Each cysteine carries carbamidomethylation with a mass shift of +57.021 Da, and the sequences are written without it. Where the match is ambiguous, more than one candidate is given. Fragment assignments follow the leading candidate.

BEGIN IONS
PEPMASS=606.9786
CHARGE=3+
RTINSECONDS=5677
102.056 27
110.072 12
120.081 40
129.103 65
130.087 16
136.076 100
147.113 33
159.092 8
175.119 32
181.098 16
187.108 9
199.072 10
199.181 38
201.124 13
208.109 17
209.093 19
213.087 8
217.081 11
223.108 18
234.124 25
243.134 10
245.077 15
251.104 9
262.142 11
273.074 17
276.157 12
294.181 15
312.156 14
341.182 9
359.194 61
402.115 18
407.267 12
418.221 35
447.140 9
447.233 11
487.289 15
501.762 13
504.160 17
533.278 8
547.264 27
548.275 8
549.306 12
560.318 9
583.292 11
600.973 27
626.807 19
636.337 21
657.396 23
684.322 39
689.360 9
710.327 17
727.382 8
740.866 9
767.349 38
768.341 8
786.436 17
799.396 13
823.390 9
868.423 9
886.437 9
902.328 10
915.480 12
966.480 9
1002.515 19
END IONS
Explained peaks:
imm. E	102.056
y(1)-H2O	129.103
y(1)-NH3	130.087
imm. Y	136.076
y(1)	147.113
SE-H2O internal	199.072
b(2)-H2O	208.109
b(2)-NH3	209.093
PD internal	213.087
SE internal	217.081
SY-CO internal	223.108
SY internal	251.104
y(2)	262.142
y(3)-H2O	341.182
y(3)	359.194
y(4)	487.289
y(9)++	501.762
b(5)-H2O	549.306
y(10)++	583.292
parent-H2O+++	600.973
y(11)++	626.807
b(6)-H2O	636.337
y(6)	657.396
y(12)++	684.322
y(13)++	740.866
y(7)	786.436
b(7)-H2O	799.396
b(8)-H2O	886.437
y(8)	915.480
y(9)	1002.515
Ranking:
- QPLIDSYSEEGLKPDK (almost certain, 99%)
Calculated mass: 1817.9047 Da | Precursor error: +5.1 ppm | Matched intensity: 55% | From protein: Phosphatidylcholine translocator ABCB4 (ABCB4, P21439) | Taxon: Homo sapiens | Order taken from the database: Q1-L3, G11-L12

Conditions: Sample organism: Homo sapiens. Experimental condition: method: Q Exactive, LC-MS/MS. Digestion enzyme: trypsin. Fragmentation used: HCD.